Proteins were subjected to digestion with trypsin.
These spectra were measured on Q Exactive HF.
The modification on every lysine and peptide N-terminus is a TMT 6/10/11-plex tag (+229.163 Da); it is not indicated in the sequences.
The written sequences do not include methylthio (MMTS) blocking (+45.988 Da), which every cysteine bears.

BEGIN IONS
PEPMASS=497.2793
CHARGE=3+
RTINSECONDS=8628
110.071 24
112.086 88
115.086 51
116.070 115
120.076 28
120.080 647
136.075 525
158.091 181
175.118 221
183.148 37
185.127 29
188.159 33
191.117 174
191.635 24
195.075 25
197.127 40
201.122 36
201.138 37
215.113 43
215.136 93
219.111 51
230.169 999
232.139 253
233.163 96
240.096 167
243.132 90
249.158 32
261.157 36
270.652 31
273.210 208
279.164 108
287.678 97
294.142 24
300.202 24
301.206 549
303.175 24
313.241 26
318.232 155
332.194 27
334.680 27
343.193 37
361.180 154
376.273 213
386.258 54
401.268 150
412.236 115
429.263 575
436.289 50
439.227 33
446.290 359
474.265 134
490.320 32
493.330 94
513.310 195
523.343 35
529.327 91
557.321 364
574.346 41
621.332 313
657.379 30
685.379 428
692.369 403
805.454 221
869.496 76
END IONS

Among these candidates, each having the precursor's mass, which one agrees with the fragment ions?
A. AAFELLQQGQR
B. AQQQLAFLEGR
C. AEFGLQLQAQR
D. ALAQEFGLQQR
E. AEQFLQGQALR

It is B, AQQQLAFLEGR. For the b and y ions, the match counts are 3 for A, 12 for B, 3 for C, 4 for D and 2 for E.

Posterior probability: 99%
Fragment ions: y1 +R at 175.118, y2 +G at 232.139, y3 +E at 361.180, y4 +L at 474.265, y5 +F at 621.332, y6 +A at 692.369, y7 +L at 805.454, b1 +A at 301.206, b2 +Q at 429.263, b3 +Q at 557.321, b4 +Q at 685.379, b6 +LA at 869.496, y1-NH3 at 158.091, y2-NH3 at 215.113, b2-NH3 at 412.236, a1 at 273.210, a2 at 401.268, a3 at 529.327, LA internal at 185.127, AF-CO internal at 191.117, LE-CO internal at 215.136, AF internal at 219.111, FL-CO internal at 233.163, LE internal at 243.132, FL internal at 261.157, LAF internal at 332.194, immonium R-NH3 at 112.086, immonium F at 120.080, cleaved tag at 230.169